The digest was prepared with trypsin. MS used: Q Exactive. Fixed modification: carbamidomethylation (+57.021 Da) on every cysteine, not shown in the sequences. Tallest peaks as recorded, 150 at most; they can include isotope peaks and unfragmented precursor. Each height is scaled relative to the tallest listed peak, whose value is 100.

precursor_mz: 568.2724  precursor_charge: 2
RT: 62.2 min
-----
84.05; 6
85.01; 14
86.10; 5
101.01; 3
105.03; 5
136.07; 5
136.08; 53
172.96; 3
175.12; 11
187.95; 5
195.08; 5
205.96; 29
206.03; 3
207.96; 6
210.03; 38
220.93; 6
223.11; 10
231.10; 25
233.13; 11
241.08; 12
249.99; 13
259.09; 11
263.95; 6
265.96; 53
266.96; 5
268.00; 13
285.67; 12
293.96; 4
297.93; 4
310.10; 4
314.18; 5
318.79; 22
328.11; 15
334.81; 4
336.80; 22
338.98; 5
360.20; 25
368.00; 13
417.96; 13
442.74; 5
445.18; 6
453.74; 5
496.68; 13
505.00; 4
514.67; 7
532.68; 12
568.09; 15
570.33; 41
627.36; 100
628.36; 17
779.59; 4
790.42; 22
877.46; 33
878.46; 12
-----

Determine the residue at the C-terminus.
Arginine, i.e. R.

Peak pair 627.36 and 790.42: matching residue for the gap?
Peak-to-peak difference 163.06; matches tyrosine (Y), residue mass 163.06.

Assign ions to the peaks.
175.12: y1 +R | 360.20: y3 +GQ | 570.33: y5 +PL | 285.67: y5^2+ | 627.36: y6 +G | 314.18: y6^2+ | 790.42: y7 +Y | 877.46: y8 +S | 259.09: b2 +EE | 241.08: b2-H2O | 328.11: b3-H2O | 231.10: a2 | 84.05: immonium E-H2O | 86.10: immonium L/I | 136.08: immonium Y | 628.36: y6 13C | 878.46: y8 13C

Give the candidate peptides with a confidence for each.
EESYGPLGQR (confidence 0.99)

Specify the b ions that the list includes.
b2.